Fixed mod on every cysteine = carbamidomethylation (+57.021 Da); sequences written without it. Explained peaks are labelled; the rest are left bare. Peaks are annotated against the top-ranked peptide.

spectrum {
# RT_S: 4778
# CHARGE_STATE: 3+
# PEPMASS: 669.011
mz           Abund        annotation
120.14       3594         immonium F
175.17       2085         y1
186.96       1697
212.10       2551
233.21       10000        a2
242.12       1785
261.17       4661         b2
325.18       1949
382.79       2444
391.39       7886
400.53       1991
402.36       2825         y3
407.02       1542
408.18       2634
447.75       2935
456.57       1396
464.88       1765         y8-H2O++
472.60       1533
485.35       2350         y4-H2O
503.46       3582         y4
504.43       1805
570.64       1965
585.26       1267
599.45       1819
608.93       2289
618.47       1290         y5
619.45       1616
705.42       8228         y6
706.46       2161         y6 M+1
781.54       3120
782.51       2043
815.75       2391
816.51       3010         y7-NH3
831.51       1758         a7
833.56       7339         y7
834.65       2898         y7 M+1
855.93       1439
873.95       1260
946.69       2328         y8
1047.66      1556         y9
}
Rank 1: FLPNLCNVTLQSDTLNR
Confidence: very high
Theoretical neutral mass: 2004.0099 Da
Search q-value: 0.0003
Source protein: Large ribosomal subunit protein bL28 (rpmB, A9W6T5)
Location: 29-45
Protein's organism: Methylorubrum extorquens

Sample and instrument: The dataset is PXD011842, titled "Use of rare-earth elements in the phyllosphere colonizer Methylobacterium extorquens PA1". In terms of species, the sample is from Methylorubrum extorquens PA1. Conditions of this sample: strain: PA1; material: bacterial cells. Proteins were subjected to digestion with trypsin. MS instrument: Orbitrap Fusion | fragmentation: HCD. Fragment masses are of low resolution, good to about 0.5 m/z.